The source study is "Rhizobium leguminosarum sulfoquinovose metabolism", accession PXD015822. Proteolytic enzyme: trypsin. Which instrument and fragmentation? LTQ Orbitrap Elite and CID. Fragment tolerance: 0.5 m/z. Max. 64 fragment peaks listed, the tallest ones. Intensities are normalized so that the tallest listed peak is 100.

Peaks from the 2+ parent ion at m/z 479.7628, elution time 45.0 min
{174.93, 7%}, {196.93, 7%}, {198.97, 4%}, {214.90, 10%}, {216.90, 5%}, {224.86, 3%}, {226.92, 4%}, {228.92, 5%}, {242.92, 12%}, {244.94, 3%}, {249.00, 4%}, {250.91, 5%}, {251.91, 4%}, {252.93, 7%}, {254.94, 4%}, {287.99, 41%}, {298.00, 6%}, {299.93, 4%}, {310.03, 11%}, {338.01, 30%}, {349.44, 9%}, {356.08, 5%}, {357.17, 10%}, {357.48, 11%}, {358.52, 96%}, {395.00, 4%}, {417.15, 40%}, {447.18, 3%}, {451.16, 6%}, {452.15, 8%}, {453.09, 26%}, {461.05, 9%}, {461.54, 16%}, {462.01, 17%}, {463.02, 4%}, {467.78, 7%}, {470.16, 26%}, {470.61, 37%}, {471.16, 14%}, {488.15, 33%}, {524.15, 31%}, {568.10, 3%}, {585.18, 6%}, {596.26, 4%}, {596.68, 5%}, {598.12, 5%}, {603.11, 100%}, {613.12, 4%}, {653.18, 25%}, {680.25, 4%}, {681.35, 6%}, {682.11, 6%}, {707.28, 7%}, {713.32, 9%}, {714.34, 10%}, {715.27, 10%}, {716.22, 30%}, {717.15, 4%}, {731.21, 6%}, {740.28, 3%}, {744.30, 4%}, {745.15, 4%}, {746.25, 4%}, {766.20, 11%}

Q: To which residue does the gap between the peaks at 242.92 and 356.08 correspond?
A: Observed difference: 113.16. Matching residue: leucine or isoleucine (L/I). Residue mass: 113.08.

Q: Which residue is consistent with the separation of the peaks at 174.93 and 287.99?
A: The residue matching the gap of 113.06 is leucine or isoleucine (L/I), residue mass 113.08.

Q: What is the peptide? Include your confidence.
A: EIIDAELR (0.99)

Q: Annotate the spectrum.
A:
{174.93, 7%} y1, {196.93, 7%} ?, {198.97, 4%} ?, {214.90, 10%} a2, {216.90, 5%} ?, {224.86, 3%} b2-18, {226.92, 4%} ?, {228.92, 5%} ?, {242.92, 12%} b2, {244.94, 3%} ?, {249.00, 4%} ?, {250.91, 5%} ?, {251.91, 4%} ?, {252.93, 7%} ?, {254.94, 4%} ?, {287.99, 41%} y2, {298.00, 6%} ?, {299.93, 4%} ?, {310.03, 11%} ?, {338.01, 30%} b3-18, {349.44, 9%} ?, {356.08, 5%} b3, {357.17, 10%} ?, {357.48, 11%} ?, {358.52, 96%} y6(2+), {395.00, 4%} ?, {417.15, 40%} y3, {447.18, 3%} ?, {451.16, 6%} ?, {452.15, 8%} ?, {453.09, 26%} b4-18, {461.05, 9%} ?, {461.54, 16%} ?, {462.01, 17%} ?, {463.02, 4%} ?, {467.78, 7%} ?, {470.16, 26%} y4-18, {470.61, 37%} prec-18(2+), {471.16, 14%} ?, {488.15, 33%} y4, {524.15, 31%} b5-18, {568.10, 3%} ?, {585.18, 6%} y5-18, {596.26, 4%} ?, {596.68, 5%} ?, {598.12, 5%} ?, {603.11, 100%} y5, {613.12, 4%} ?, {653.18, 25%} b6-18, {680.25, 4%} ?, {681.35, 6%} ?, {682.11, 6%} ?, {707.28, 7%} ?, {713.32, 9%} ?, {714.34, 10%} ?, {715.27, 10%} ?, {716.22, 30%} y6, {717.15, 4%} y6 iso1, {731.21, 6%} ?, {740.28, 3%} ?, {744.30, 4%} ?, {745.15, 4%} ?, {746.25, 4%} ?, {766.20, 11%} b7-18